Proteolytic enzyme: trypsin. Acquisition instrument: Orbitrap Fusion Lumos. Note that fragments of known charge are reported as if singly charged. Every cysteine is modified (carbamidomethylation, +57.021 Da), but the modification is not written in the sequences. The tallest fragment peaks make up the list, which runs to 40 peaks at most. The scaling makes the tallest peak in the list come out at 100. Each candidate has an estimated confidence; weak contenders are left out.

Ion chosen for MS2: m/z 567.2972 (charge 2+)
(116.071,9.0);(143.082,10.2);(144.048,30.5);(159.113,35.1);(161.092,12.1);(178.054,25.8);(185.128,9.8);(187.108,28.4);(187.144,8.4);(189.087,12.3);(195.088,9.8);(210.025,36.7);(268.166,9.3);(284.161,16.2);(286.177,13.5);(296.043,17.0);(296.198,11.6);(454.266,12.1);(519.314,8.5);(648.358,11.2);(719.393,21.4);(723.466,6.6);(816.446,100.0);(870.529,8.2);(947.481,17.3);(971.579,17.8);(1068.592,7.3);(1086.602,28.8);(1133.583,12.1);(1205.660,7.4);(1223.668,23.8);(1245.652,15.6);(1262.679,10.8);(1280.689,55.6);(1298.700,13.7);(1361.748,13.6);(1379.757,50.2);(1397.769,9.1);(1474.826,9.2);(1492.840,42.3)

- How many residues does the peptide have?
  It has 11 residues.

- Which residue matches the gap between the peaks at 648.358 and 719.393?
  The gap is 71.035, which matches alanine (A), residue mass 71.037.

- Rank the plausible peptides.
  SVMPAEGTLTK
Match probability: 0.99
Alternative assignments: none in contention

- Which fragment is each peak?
  a2 = 159.113 | b2 = 187.108 | y5 = 519.314 | y6 = 648.358 | y7 = 719.393 | y8 = 816.446 | y9 = 947.481 | parent = 1133.583

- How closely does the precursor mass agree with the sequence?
  Compared with the calculated m/z (567.2972), the error amounts to 0.0 ppm.